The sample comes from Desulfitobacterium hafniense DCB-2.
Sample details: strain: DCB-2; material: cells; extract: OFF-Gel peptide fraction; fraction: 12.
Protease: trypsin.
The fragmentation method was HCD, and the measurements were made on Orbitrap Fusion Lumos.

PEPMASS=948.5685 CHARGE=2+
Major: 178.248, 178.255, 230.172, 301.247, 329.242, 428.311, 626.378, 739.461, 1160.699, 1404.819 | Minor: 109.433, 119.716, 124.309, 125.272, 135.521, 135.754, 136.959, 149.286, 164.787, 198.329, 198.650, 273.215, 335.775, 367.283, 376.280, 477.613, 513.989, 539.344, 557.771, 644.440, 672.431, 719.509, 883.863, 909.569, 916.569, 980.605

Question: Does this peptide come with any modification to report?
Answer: Yes, it is modified: a TMT 6/10/11-plex tag on the N-terminus, oxidation on M6 and a TMT 6/10/11-plex tag on K13.

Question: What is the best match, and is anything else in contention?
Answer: (+229.16)-VVPFPM(+15.99)AGILSYK(+229.16) 90% or (+229.16)-VVPFP(+15.99)MAGILSYK(+229.16) 10%

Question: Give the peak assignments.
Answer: 230.17 intact tag, 301.25 a1, 329.24 b1, 376.28 y1, 428.31 b2, 539.34 y2, 626.38 y3, 644.44 a4, 672.43 b4, 739.46 y4, 909.57 y6, 916.57 precursor-CH4SO++, 980.61 y7, 1160.70 y9-CH4SO, 1404.82 y11-CH4SO

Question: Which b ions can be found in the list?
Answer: b1, b2 and b4.

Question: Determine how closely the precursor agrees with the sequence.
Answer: Theoretical m/z = 948.5571, thus error = +12.0 ppm.